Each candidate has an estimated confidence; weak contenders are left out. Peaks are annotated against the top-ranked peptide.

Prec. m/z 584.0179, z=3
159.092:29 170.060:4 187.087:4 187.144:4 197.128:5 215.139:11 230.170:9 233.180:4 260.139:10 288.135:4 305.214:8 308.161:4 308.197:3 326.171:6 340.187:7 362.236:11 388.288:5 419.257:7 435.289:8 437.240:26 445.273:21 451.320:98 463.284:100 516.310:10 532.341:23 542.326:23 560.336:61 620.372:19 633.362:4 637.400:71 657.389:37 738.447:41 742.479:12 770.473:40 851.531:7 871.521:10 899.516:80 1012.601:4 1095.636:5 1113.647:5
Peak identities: 451.320 is y1 +K(+304.21) | 637.400 is y2 +W | 738.447 is y3 +T | 851.531 is y4 +I | 362.236 is b1 +(+304.21)-G | 463.284 is b2 +T | 560.336 is b3 +P | 657.389 is b4 +P | 770.473 is b5 +L | 899.516 is b6 +E | 1012.601 is b7 +I | 1113.647 is b8 +T | 620.372 is y2-NH3 | 445.273 is b2-H2O | 542.326 is b3-H2O | 1095.636 is b8-H2O | 435.289 is a2 | 532.341 is a3 | 742.479 is a5 | 871.521 is a6 | 187.144 is internal-IT-CO | 197.128 is internal-IT-H2O | 215.139 is internal-IT | 260.139 is internal-TW-CO | 288.135 is internal-TW | 308.197 is internal-PPL | 340.187 is internal-PLE | 437.240 is internal-PPLE | 159.092 is imm. W | 305.214 is intact tag
Proposed peptides:
1) (+304.21)-GTPPLEITWK(+304.21) (confidence 0.99)
Precursor error: -0.2 ppm; Intensity explained: 93%; Protein: Basement membrane-specific heparan sulfate proteoglycan core protein (HSPG2, A0A9F5JAX4); Organism: Python bivittatus

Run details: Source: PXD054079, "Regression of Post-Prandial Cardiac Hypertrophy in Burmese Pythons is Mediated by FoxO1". Origin (species): Python bivittatus. The sample: material: heart ventricle tissue; mixed: pooled feeding timepoints (TMT multiplex). Protein digestion was performed with trypsin. These spectra were measured on Q Exactive HF-X. The peak lists were processed by MaxQuant, which moves fragments of known charge to their 1+ m/z.